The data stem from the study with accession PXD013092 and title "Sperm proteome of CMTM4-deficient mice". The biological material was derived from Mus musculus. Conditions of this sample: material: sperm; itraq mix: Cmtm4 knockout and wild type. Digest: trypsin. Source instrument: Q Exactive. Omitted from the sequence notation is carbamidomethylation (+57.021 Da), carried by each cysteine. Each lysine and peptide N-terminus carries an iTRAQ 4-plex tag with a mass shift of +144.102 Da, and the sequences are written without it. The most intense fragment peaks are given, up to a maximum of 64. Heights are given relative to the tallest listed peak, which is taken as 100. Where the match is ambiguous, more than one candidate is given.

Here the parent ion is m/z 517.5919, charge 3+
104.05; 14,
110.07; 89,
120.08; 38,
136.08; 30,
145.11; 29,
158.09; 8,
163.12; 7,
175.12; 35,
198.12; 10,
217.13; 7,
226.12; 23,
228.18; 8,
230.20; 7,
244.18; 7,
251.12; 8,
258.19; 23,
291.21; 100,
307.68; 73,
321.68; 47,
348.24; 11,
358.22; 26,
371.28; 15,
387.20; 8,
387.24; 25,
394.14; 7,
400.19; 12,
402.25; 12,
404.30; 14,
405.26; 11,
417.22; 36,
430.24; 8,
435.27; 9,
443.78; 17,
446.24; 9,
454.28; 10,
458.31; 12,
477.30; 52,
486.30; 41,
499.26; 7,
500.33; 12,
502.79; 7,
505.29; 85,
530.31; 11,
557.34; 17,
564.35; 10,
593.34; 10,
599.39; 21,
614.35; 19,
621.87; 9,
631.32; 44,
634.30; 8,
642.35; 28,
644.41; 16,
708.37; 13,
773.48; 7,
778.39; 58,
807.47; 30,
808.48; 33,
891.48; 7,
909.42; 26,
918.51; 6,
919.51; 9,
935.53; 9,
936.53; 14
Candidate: VNFHMFDVGGQR
Certainty: 99%
Could also be: none
Modifications: only the fixed ones | Theoretical neutral mass: 1549.7582 Da | Precursor error: -2.8 ppm | Bond coverage: 8 of 11
Peak labels: y1 at 175.12 | y4 at 417.22 | y6 at 631.32 | y7 at 778.39 | y8 at 909.42 | b1 at 244.18 | b2 at 358.22 | b3 at 505.29 | b4 at 642.35 | b4^2+ at 321.68 | b5^2+ at 387.20 | y1-NH3 at 158.09 | y4-NH3 at 400.19 | y5-NH3 at 499.26 | a3 at 477.30 | a4 at 614.35 | int(MFD) at 394.14 | M immonium at 104.05 | H immonium at 110.07 | F immonium at 120.08 | intact tag at 145.11